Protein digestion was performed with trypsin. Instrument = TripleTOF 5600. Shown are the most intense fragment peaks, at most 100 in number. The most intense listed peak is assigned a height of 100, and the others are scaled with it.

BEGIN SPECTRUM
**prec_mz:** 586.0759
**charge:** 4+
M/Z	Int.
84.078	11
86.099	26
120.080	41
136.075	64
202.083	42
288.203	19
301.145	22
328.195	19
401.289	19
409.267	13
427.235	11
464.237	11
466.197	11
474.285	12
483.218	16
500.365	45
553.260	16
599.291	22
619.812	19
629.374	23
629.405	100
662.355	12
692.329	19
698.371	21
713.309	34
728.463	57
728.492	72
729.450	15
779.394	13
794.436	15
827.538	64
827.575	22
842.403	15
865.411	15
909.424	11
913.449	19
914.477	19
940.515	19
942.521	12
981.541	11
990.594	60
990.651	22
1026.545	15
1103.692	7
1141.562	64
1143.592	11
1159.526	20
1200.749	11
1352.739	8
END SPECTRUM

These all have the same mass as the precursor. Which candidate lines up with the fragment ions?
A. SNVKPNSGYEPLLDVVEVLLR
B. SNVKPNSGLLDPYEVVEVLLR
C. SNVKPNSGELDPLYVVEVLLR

C, which is SNVKPNSGELDPLYVVEVLLR. Matched b and y ions by option: 8 for A, 8 for B and 14 for C.

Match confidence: 99%
Annotated peaks: {"86.099": "imm L/I", "136.075": "imm Y", "202.083": "b2", "288.203": "y2", "301.145": "b3", "401.289": "y3", "427.235": "internal-KPNS", "500.365": "y4", "619.812": "b12^2", "629.405": "y5", "728.463": "y6", "827.538": "y7", "913.449": "b9", "990.594": "y8", "1026.545": "b10", "1103.692": "y9", "1141.562": "b11", "1200.749": "y10"}